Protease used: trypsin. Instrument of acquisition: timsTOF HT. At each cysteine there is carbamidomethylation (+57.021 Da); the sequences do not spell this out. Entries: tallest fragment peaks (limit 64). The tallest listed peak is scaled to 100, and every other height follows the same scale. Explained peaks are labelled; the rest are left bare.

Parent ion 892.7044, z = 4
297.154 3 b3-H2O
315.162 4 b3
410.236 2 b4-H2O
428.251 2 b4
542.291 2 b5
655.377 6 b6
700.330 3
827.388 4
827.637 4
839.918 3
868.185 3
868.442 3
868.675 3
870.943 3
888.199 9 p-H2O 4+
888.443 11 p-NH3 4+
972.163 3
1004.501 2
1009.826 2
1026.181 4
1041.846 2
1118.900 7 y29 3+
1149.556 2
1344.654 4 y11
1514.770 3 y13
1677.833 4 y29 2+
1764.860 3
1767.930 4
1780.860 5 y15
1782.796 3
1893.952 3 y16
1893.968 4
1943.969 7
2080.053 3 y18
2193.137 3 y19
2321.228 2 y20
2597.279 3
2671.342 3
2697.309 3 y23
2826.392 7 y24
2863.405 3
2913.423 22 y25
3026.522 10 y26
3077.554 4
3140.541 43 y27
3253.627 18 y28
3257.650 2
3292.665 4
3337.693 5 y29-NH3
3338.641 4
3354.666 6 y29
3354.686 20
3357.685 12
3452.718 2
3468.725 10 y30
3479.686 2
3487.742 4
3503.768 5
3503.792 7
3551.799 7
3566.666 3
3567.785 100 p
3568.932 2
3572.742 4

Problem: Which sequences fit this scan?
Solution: {"VNTINLSETCDKISVIHEIGHALGM(+15.99)IHEHQR": "99%"}

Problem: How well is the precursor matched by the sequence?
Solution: theoretical_mz=892.7003; error=+4.6 ppm.